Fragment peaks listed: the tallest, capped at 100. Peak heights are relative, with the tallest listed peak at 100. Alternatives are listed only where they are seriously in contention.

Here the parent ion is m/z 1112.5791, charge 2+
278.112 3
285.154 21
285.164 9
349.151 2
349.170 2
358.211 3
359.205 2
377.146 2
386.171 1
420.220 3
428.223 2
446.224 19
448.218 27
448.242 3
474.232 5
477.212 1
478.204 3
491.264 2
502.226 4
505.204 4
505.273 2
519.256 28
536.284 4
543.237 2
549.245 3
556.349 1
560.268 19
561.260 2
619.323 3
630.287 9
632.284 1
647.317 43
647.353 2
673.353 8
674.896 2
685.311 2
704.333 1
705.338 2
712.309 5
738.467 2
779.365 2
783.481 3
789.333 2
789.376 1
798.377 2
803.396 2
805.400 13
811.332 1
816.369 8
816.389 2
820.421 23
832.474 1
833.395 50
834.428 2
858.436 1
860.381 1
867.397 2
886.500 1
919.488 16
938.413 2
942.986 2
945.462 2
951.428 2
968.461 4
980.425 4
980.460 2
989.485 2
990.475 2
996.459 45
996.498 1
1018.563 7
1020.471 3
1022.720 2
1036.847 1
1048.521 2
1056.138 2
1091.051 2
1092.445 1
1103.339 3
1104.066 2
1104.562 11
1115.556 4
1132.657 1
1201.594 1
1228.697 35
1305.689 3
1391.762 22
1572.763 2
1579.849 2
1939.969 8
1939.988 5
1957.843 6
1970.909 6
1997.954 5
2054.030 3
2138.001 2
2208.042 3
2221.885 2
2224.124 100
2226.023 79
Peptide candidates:
#1 [Carbamidomethyl]-LNYAQWYPIVVFLNPDSK 0.90
Modifications: carbamidomethylation on the N-terminus | Calculated monoisotopic mass: 2223.1364 Da | Precursor mass error: +3.2 ppm | Cleavages seen: 14 of 17 | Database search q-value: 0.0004 | Source protein: Tight junction protein 1 (Tjp1, P39447) | Protein positions: 716-733 | Precursor neutral mass: 2223.144 Da | Residues the ladder does not order: P8-I9, D16-K18
What each peak is: 278.112 internal NY, 285.154 b2, 349.151 internal NYA, 349.170 y3, 420.220 a3, 446.224 y4, 448.218 b3, 477.212 internal NYAQ, 491.264 a4, 502.226 b4-NH3, 519.256 b4, 543.237 y5-NH3, 549.245 internal YAQW, 556.349 internal PIVVF, 560.268 y5, 619.323 a5, 630.287 b5-NH3, 647.317 b5, 673.353 y6, 803.396 y7-NH3, 805.400 a6, 816.369 b6-NH3, 820.421 y7, 833.395 b6, 919.488 y8, 968.461 a7, 996.459 b7, 1018.563 y9, 1104.066 precursor-NH3(2+), 1228.697 y11, 1391.762 y12, 1939.988 y16, 2054.030 y17

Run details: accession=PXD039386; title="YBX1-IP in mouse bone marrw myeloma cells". Taxon: Mus musculus. Enzymatic digestion was performed using trypsin. Acquisition details: instrument Q Exactive HF, fragmentation CID.